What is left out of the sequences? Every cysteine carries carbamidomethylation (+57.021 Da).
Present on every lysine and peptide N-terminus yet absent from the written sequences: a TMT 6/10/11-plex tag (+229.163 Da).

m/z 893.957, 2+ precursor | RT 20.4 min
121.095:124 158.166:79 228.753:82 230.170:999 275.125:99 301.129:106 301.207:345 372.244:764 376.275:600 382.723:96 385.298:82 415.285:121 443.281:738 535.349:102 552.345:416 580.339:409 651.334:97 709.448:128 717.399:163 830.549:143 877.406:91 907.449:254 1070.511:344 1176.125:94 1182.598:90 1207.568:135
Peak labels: y1 +K (376.28) | y3 +CD (651.33) | y6 +GAQ (907.45) | y7 +Y (1070.51) | y8 +H (1207.57) | b1 +A (301.21) | b2 +A (372.24) | b3 +A (443.28) | b4 +H (580.34) | b5 +H (717.40) | a3 (415.29) | a4 (552.35) | int(HH) (275.13) | int(HY) (301.13) | tag ion (230.17)
Suggested sequence: AAAHHYGAQCDK, 0.99
Modified residues: only the fixed ones
Share of listed intensity explained: 83%
Backbone bonds with an ion: 8 of 11
From protein: NADH dehydrogenase [ubiquinone] 1 alpha subcomplex subunit 8 (Ndufa8, Q9DCJ5)
Organism: Mus musculus
Measured neutral mass: 1785.899 Da

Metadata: The origin of the sample is Mus musculus. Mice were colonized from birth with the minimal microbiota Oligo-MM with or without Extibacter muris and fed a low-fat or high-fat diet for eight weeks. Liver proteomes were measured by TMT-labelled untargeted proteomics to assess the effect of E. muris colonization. Sample conditions: material: liver. Digestion: trypsin. The peptides were measured on Q Exactive HF.